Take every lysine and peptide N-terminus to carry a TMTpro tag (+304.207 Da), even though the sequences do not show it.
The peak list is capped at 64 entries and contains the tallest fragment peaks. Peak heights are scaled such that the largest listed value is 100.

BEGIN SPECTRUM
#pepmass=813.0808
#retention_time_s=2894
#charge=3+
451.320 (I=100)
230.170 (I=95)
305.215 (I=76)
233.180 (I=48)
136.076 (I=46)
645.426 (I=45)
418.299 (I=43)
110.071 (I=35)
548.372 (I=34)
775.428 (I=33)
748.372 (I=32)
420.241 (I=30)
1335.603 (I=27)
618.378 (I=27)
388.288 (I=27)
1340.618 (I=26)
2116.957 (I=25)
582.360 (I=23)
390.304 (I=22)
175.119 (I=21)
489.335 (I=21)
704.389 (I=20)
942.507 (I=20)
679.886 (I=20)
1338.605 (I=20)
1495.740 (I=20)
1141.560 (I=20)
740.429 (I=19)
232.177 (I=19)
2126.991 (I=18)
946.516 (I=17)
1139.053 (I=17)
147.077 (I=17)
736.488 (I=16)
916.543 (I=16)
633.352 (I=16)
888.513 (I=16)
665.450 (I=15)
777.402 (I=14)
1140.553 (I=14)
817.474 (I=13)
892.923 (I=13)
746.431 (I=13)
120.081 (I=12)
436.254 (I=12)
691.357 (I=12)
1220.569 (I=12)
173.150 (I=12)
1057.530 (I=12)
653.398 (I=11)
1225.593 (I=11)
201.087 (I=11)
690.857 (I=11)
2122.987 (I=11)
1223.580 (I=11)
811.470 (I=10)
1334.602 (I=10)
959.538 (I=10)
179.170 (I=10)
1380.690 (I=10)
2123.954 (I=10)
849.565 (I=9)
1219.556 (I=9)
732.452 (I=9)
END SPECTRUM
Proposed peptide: LAEQAERYDDMASAMK
Probability correct: 0.99
Formula: C91[13C]14H171N23[15N]4O34S2
Calculated mass: 2436.2274 Da
Error: -2.8 ppm
Share of listed intensity explained: 39%
Species: Homo sapiens
Residues the ladder does not order: R7-D9
Ions assigned:
451.32	y1 +K
582.36	y2 +M
653.40	y3 +A
740.43	y4 +S
811.47	y5 +A
942.51	y6 +M
1057.53	y7 +D
418.30	b1 +L
489.34	b2 +A
618.38	b3 +E
746.43	b4 +Q
817.47	b5 +A
946.52	b6 +E
690.86	b9 2+ +RYD
1495.74	b10 +D
748.37	b10 2+
892.92	b13 2+ +MAS
390.30	a1
136.08	immonium Y
305.22	intact tag
691.36	b9 2+ isotope

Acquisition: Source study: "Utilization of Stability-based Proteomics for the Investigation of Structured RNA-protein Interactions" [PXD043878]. Sample from Homo sapiens. Conditions of this sample: strain: LNCaP; material: nuclear lysate. Proteins were proteolysed with trypsin. Acquisition: HCD on Orbitrap Exploris 480.